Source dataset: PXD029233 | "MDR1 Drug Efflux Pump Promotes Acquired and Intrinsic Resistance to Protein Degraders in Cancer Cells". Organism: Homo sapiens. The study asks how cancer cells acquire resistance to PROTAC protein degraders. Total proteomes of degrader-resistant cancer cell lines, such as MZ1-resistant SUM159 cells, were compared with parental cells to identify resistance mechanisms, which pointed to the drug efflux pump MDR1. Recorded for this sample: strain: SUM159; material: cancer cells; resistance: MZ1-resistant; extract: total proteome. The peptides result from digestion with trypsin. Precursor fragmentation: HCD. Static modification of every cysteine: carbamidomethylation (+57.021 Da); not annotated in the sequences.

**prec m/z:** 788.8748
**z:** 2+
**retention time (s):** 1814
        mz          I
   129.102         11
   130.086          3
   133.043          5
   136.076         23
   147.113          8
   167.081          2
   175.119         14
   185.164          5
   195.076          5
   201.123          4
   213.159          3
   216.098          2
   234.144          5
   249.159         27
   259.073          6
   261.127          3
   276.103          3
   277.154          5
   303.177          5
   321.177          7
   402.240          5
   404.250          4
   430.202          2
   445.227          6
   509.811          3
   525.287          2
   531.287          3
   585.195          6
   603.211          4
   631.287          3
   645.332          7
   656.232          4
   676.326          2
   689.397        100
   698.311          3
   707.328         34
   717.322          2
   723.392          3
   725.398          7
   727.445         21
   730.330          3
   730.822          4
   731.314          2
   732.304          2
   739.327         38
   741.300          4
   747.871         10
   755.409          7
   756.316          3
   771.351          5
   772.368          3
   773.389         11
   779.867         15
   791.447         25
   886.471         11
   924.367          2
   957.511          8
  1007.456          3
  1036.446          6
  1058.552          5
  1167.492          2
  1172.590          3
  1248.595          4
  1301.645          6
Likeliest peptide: QM(+15.99)ENTALQNEVQR
How sure: secure
Runners-up: none
Mods: oxidation on M2; Elemental formula: C62H105N21O25S; Monoisotopic mass: 1575.7311 Da; Error: +2.5 ppm; Bond coverage: 11 of 12; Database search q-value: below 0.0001; Source protein: Thyroid receptor-interacting protein 11 (TRIP11, Q15643); Position in protein: 1557-1569; Precursor neutral mass: 1575.735 Da; Order not shown by the fragments: Q1-M2
Identified fragments:
175.119	y1
303.177	y2
402.240	y3
531.287	y4
645.332	y5
773.389	y6
886.471	y7
957.511	y8
1058.552	y9
1172.590	y10
1301.645	y11
276.103	b2
259.073	b2-NH3
603.211	b5-NH3
779.867	p-H2O 2+